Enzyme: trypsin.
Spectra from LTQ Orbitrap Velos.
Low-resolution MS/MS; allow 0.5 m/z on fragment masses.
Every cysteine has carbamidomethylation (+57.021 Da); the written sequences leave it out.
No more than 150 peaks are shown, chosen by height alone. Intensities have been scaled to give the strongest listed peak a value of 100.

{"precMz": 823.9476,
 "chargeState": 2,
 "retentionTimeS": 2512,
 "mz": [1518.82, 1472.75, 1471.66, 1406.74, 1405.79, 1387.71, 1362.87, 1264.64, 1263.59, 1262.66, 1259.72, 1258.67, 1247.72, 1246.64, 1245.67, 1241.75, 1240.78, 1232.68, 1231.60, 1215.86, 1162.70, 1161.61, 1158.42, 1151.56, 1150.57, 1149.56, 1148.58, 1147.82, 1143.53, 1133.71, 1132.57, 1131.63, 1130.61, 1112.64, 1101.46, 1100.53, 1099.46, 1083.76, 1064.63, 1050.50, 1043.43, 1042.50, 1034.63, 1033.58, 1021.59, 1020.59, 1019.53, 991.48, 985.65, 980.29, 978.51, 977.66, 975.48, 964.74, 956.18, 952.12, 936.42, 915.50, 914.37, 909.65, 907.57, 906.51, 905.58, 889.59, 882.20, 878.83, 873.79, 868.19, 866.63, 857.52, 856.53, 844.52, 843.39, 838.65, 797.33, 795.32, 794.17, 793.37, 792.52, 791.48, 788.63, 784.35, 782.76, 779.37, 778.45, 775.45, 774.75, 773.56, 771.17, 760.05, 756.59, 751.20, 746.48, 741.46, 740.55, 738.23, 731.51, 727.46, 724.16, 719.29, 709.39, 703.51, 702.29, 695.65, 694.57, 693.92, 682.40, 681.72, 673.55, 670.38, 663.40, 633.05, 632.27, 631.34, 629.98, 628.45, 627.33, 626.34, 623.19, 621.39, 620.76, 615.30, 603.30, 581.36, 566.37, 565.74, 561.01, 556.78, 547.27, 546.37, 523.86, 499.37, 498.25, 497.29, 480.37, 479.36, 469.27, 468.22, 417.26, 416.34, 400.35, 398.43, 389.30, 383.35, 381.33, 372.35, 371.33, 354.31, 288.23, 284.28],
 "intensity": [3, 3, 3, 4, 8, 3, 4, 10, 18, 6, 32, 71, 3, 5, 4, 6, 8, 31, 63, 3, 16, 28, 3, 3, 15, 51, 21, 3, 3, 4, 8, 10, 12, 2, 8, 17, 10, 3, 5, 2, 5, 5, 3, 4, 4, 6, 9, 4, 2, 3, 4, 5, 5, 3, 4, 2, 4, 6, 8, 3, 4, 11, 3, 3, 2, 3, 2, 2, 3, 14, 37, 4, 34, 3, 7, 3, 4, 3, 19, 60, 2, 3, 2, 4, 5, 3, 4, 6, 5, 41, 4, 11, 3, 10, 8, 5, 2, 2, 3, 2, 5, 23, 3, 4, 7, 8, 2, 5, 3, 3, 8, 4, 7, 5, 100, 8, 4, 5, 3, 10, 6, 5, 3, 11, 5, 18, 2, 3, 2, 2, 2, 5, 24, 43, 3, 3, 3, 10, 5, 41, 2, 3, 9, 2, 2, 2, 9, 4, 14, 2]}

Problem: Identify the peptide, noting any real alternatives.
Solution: KLFPPSADYPDLRK, 0.99

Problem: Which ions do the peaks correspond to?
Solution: y_3 +LRK at 416.34; y_5 +PD at 628.45; y_6 +Y at 791.48; y_7 +D at 906.51; y_9 +SA at 1064.63; y_10 +P at 1161.61; y_10++ at 581.36; y_11 +P at 1258.67; y_11++ at 629.98; y_12 +F at 1405.79; y_12++ at 703.51; y_13 +L at 1518.82; y_13++ at 760.05; b_3 +KLF at 389.30; b_6 +PPS at 670.38; b_7 +A at 741.46; b_8 +D at 856.53; b_9 +Y at 1019.53; b_11 +PD at 1231.60; y_12-H2O at 1387.71; b_4-H2O at 468.22; b_5-NH3 at 566.37; b_3-H2O or b_7++ at 371.33; b_13++ or y_13-H2O++ at 751.20; y_3 M+1 at 417.26; y_6 M+1 at 792.52; b_8 M+1 at 857.52; y_7 M+1 at 907.57; b_9 M+1 at 1020.59; y_10 M+1 at 1162.70; b_11 M+1 at 1232.68; y_11 M+1 at 1259.72; y_12 M+1 at 1406.74